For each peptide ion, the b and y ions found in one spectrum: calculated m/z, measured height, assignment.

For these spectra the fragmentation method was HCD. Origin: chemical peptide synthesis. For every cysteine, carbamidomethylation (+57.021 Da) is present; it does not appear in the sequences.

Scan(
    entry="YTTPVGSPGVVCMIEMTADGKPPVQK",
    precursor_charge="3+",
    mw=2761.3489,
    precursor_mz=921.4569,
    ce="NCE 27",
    mz=[147.113,265.118,275.171,366.166,374.240,377.235,434.748,463.219,470.267,471.293,520.790,562.287,568.345,586.311,619.309,650.832,696.440,706.341,707.374,753.462,772.894,852.910,860.415,868.489,902.444,939.526,951.978,959.483,980.489,1029.015,1040.573,1058.552,1072.531,1101.042,1150.576,1171.614,1199.102,1218.582,1249.626,1300.657,1349.623,1413.741,1544.781,1704.812,1803.880],
    I=[8,13,6,2,2,4,4,2,3,6,7,4,100,6,1,3,4,7,2,25,4,4,2,20,13,20,2,3,4,81,25,3,14,34,10,15,44,2,7,20,2,6,3,5,3],
    assignment=["y1","b2","y2","b3","y3","y7++","y8++","b4","y9++","y4","y10++","b5","y5","y11++","b6","y12++","y6","b7","y13++","y7","y14++","y15++","b9","y8","y16++","y9","y17++","b10","y18++","y19++","y10","b11","y20++","y21++","y22++","y11","y23++","b12","y24++","y12","b13","y13","y14","y15","y16"]
)

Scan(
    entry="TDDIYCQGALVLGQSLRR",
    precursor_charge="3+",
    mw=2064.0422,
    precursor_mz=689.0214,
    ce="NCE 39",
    mz=[175.119,217.082,332.109,415.254,445.193,521.330,556.849,585.359,649.389,716.416,729.404,810.936,867.478,924.991,1169.711],
    I=[78,57,100,5,7,6,4,22,20,5,46,64,13,11,4],
    assignment=["y1","b2","b3","y7++","b4","y9++","y10++","y11++","y12++","y6","y13++","y14++","y15++","y16++","y11"]
)

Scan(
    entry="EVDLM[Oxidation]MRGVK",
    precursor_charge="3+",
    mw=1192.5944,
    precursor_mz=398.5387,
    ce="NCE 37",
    mz=[147.113,229.118,230.156,246.181,295.676,303.203,369.193,425.736,459.304,483.249,590.344,737.380],
    I=[100,44,4,5,18,16,31,20,20,10,91,54],
    assignment=["y1","b2","y4++","y2","y5++","y3","y6++","y7++","y4","y8++","y5","y6"]
)

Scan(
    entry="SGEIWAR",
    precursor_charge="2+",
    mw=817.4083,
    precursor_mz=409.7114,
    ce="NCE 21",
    mz=[145.061,175.119,246.156,273.163,274.103,337.685,366.195,387.187,432.235,545.319,573.267,674.362,731.383],
    I=[35,24,24,5,68,2,4,13,100,75,3,33,19],
    assignment=["b2","y1","y2","y4++","b3","y5++","y6++","b4","y3","y4","b5","y5","y6"]
)

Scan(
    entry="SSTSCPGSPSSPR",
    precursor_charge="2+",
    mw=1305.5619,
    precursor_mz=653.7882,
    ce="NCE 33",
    mz=[175.071,175.119,272.172,363.151,392.701,472.716,543.289,630.321,687.342,784.395,944.425,1031.458],
    I=[2,3,4,2,5,11,21,3,7,100,14,8],
    assignment=["b2","y1","y2","b4","y8++","y9++","y5","y6","y7","y8","y9","y10"]
)

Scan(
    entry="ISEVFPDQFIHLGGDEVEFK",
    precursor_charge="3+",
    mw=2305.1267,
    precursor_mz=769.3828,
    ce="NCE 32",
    mz=[147.113,201.123,294.181,330.166,423.224,429.234,522.292,622.320,651.335,759.883,817.396,865.923,880.405,939.457,988.991,993.489,1097.029,1130.548,1243.632,1390.700],
    I=[17,29,31,26,10,17,6,5,6,14,11,100,36,44,10,24,8,38,11,8],
    assignment=["y1","b2","y2","b3","y3","b4","y4","y11++","y5","y13++","y14++","y15++","y8","y16++","y17++","y9","y19++","y10","y11","y12"]
)

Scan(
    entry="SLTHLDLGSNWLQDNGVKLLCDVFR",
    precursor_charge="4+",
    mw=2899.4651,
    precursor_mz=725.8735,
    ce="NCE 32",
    mz=[175.119,201.123,322.187,421.256,439.230,519.764,525.792,536.283,552.314,559.631,575.326,603.837,612.804,660.858,667.341,669.346,696.313,718.372,780.425,782.401,809.397,821.421,837.446,838.943,922.482,924.479,931.983,989.004,1038.521,1050.576,1149.645,1224.601,1337.685,1435.736],
    I=[8,8,6,16,9,2,10,8,14,4,4,8,13,34,23,3,31,52,24,100,29,6,17,86,28,18,17,5,46,24,3,13,4,4],
    assignment=["y1","b2","y2","y3","b4","b10++","y8++","y4","b5","y14+++","y9++","y10++","b11++","y11++","b6","b12++","y5","y12++","b7","y13++","y6","y21+++","b8","y14++","y7","b9","y15++","y16++","b10","y8","y9","b11","b12","y12"]
)

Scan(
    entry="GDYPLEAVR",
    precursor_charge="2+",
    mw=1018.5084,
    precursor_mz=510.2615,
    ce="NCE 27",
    mz=[173.056,175.119,274.187,294.179,336.119,342.706,345.224,424.237,433.172,474.267,546.256,587.351,675.298,684.404,845.404,847.467],
    I=[4,3,3,1,7,92,8,34,2,17,1,24,1,100,1,7],
    assignment=["b2","y1","y2","y5++","b3","y6++","y3","y7++","b4","y4","b5","y5","b6","y6","b8","y7"]
)

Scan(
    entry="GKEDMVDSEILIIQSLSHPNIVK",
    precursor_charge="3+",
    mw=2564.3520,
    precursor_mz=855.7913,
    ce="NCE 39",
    mz=[147.113,186.124,246.181,315.166,354.214,359.265,430.193,473.308,561.234,570.361,609.290,660.302,707.420,775.329,794.452,862.361,991.404,994.568,1104.488,1122.627,1190.625,1217.572,1235.711,1330.656,1348.795],
    I=[27,39,12,15,6,6,15,7,8,100,7,29,11,14,23,6,37,32,35,12,8,23,19,8,11],
    assignment=["y1","b2","y2","b3","y6++","y3","b4","y4","b5","y5","b11++","b6","y6","b7","y7","b8","b9","y9","b10","y10","y21++","b11","y11","b12","y12"]
)

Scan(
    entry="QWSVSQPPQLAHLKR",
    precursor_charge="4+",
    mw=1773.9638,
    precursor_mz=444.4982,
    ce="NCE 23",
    mz=[175.119,303.214,315.145,321.535,353.886,369.243,402.177,416.298,433.272,481.798,501.246,530.325,553.357,588.278,594.354,624.394,637.870,716.336,737.478,865.537,962.589],
    I=[2,1,3,1,36,1,2,1,2,36,7,100,1,5,1,1,2,3,2,1,1],
    assignment=["y1","y2","b2","y8+++","y9+++","y6++","b3","y3","y7++","y8++","b4","y9++","y4","b5","y10++","y5","y11++","b6","y6","y7","y8"]
)

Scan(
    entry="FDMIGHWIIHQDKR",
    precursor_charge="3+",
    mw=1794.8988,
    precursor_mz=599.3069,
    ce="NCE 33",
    mz=[175.119,263.103,273.653,303.214,342.183,394.143,398.725,418.241,444.197,455.267,507.227,546.299,548.307,564.249,616.836,625.811,645.347,683.358,689.840,701.308,701.889,747.353,767.409,796.442,824.922,887.387,909.526,1000.471,1095.606,1113.555,1250.614,1289.686],
    I=[24,61,1,100,11,21,5,7,1,2,1,22,17,1,20,1,56,38,1,4,25,5,24,29,26,5,25,5,24,4,1,2],
    assignment=["y1","b2","y4++","y2","y5++","b3","y6++","y3","b7++","y7++","b4","y4","y8++","b5","y9++","b10++","y10++","y5","b11++","b6","y11++","b12++","y12++","y6","y13++","b7","y7","b8","y8","b9","b10","y10"]
)

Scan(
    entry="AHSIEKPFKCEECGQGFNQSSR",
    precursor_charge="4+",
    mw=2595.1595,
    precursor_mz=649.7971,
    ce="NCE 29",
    mz=[209.103,296.135,296.146,349.183,477.242,591.284,601.271,728.848,738.353,795.374,796.695,837.374,923.433,929.914,980.454],
    I=[65,13,13,29,38,89,9,12,34,100,17,15,9,21,24],
    assignment=["b2","b3","y5++","y3","y4","y5","b15+++","b12++","y6","y7","y20+++","b14++","y8","b16++","y9"]
)